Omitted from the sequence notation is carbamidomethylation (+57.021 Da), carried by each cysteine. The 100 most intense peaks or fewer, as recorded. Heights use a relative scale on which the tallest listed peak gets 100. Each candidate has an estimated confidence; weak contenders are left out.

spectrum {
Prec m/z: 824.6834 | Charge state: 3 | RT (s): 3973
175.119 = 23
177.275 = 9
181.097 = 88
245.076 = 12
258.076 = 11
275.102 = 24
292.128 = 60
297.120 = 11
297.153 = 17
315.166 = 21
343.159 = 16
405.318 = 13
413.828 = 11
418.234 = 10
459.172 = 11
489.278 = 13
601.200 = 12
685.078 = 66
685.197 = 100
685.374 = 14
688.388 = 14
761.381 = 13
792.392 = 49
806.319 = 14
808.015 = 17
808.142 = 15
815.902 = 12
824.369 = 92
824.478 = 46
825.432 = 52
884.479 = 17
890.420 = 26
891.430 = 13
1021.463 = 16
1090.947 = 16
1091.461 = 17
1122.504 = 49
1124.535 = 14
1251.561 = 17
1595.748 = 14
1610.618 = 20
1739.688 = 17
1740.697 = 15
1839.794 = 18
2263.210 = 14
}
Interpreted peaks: 761.381 [y6], 890.420 [y7 +E], 1021.463 [y8 +M], 1122.504 [y9 +T], 1251.561 [y10 +E], 1610.618 [y13 +DDE], 1739.688 [y14 +E], 1090.947 [y19^2], 292.128 [b2 +YQ], 315.166 [y5-18^2], 275.102 [b2-17], 343.159 [GDGI internal], 459.172 [VEDD internal], 891.430 [y7 isotope], 1740.697 [y14 isotope]
Plausible peptides:
  YQGDGIVEDDEETMENNEEKK, 90%
PTMs: none
Molecular formula: C100H154N26O45S
Calculated mass: 2471.0282 Da
Precursor mass error: +0.1 ppm
Matched intensity: 29%
Bonds covered: 8 of 20
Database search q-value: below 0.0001
Organism: Mus musculus
Measured neutral mass: 2471.028 Da
Residues whose order the peaks leave open: Y1-Q2, G3-V7, D9-E11, N16-K21

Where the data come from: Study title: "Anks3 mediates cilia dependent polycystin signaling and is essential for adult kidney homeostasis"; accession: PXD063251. Sample species: Mus musculus. The protein sample was treated with trypsin for digestion. Instrument = Q Exactive Plus.